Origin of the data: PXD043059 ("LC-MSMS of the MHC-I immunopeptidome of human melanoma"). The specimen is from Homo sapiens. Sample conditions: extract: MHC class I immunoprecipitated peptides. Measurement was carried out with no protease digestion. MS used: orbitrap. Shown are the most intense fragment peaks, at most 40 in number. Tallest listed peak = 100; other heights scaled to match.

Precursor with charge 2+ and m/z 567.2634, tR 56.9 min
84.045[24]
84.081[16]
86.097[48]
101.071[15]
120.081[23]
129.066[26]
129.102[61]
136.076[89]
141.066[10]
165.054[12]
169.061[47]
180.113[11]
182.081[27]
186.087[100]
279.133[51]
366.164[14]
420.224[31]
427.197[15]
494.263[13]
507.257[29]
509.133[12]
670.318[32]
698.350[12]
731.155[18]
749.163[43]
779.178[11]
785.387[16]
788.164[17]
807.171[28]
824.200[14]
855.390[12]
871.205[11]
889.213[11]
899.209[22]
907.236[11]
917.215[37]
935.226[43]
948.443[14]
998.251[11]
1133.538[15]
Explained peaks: y1 182.08, y2 279.13, y3 366.16, y4 494.26, y6 698.35, y7 785.39, y8 948.44, b2 186.09, b8 855.39, b2-NH3 169.06, internal SGFK 420.22, imm(Q-NH3) 84.05, imm(K-NH3) 84.08, imm(Q) 101.07, imm(F) 120.08, imm(Y) 136.08
Possible sequences:
- GQYSGFKSPY, probability 0.90
Mods: none
Precursor mass error: -5.9 ppm
Explained intensity: 48%
Measured neutral mass: 1132.512 Da